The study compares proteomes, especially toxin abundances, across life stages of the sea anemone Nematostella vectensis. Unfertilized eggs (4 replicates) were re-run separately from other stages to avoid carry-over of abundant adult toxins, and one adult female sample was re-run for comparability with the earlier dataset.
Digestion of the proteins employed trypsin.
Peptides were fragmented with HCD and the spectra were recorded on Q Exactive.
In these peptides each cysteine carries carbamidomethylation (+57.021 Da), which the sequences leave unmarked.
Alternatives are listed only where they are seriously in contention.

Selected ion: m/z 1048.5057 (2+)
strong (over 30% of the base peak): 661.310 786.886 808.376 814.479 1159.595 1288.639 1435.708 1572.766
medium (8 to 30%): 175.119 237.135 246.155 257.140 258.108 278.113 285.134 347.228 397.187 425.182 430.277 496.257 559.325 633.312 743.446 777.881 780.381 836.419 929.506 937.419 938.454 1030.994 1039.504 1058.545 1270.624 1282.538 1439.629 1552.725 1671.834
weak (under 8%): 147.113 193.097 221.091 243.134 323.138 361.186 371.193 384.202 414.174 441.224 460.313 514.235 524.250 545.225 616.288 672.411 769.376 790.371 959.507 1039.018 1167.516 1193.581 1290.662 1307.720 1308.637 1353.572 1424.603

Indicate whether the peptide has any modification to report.
None to report.

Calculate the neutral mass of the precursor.
The calculation (m/z − 1.00728) × 2 returns 2094.997 Da.

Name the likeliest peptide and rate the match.
GYGFVHFETEDAALEAIAR - 99%

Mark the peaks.
786.886 -> y14^2+; 1435.708 -> y13; 1288.639 -> y12; 1572.766 -> y14; 661.310 -> b6; 1159.595 -> y11; 814.479 -> y8; 808.376 -> b7; 1039.504 -> precursor-18^2+; 397.187 -> a4; 633.312 -> a6; 430.277 -> y4; 278.113 -> b3; 937.419 -> b8; 929.506 -> y9; 496.257 -> a5; 836.419 -> y15^2+; 285.134 -> int. HF; 425.182 -> b4; 1058.545 -> y10; 175.119 -> y1; 780.381 -> a7; 1282.538 -> b11; 258.108 -> int. DAA; 1270.624 -> y12-18; 743.446 -> y7; 1671.834 -> y15; 237.135 -> int. VH; 246.155 -> y2; 777.881 -> y14-18^2+; 559.325 -> y5; 257.140 -> int. HF-28; 524.250 -> b5; 672.411 -> y6; 193.097 -> a2; 790.371 -> b7-18; 221.091 -> b2; 1424.603 -> b13; 414.174 -> int. HFE; 1353.572 -> b12; 243.134 -> int. LE; 371.193 -> int. DAAL; 384.202 -> int. FVH; 441.224 -> int. GFVH; 1167.516 -> b10

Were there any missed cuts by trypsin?
No.

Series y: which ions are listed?
y1, y2, y4, y5, y6, y7, y8, y9, y10, y11, y12, y13, y14 and y15.

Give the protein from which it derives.
Polyadenylate-binding protein (NEMVEDRAFT_v1g230864, A7SSV8), residues 142 to 160.

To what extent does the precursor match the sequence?
The theoretical value, m/z 1048.5078, yields a relative error of -2.0 ppm.